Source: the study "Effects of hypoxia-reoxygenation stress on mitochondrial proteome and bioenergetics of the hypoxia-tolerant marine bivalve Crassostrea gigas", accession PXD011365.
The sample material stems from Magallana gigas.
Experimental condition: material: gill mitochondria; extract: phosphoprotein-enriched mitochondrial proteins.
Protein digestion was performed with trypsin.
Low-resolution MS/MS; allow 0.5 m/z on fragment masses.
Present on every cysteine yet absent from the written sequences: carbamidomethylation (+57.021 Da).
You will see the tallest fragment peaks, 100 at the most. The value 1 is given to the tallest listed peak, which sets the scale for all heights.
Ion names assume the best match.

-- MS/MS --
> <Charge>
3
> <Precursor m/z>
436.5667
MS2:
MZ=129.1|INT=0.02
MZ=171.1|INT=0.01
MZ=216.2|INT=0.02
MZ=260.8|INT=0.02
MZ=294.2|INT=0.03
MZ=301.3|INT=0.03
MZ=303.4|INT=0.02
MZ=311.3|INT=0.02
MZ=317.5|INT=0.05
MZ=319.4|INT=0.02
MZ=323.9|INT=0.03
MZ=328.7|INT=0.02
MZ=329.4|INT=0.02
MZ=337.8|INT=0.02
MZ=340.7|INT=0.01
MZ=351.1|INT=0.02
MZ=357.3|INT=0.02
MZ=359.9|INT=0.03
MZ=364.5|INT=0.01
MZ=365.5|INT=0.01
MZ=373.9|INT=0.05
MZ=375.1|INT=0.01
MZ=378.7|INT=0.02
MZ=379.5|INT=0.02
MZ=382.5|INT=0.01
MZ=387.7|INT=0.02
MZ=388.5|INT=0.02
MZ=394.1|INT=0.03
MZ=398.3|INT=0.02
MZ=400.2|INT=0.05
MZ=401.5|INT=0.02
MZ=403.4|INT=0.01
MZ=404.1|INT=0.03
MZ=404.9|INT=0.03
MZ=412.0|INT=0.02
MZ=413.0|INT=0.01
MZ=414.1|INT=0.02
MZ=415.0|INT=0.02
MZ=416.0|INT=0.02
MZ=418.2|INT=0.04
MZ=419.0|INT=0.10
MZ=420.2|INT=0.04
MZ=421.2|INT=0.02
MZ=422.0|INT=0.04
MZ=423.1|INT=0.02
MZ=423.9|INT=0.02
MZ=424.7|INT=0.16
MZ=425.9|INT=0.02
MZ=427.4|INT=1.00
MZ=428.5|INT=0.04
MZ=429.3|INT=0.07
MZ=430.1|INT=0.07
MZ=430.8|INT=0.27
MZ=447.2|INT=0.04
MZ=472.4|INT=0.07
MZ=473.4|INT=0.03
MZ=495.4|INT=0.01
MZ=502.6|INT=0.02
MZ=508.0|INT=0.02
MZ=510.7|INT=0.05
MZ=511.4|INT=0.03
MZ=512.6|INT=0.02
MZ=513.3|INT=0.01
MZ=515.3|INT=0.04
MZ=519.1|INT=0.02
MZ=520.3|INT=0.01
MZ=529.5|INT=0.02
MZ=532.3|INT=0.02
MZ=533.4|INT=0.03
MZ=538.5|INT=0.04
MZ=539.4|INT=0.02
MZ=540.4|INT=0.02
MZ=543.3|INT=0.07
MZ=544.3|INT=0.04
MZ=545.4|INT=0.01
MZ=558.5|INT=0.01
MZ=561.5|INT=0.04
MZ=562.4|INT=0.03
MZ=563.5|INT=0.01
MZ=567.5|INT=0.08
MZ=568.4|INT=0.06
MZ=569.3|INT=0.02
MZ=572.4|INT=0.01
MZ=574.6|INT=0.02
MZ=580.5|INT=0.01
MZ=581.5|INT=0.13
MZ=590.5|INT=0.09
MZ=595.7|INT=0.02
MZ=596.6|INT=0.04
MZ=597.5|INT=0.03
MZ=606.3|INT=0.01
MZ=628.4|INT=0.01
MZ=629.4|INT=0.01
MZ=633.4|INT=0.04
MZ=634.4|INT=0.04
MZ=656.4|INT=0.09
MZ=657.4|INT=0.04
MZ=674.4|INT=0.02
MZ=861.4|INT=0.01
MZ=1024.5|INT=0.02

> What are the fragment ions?
y3 (447.2); b2 (294.2); b5 (633.4); b6^2 (373.9); b9^2 (581.5); p-H2O^3 (430.8)

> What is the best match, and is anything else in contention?
#1 HRPELIDYHK	0.99

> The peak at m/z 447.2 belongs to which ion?
The ion at m/z 447.2 is y3, corresponding to the last 3 residues (YHK), charge 1+.

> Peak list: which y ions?
y3.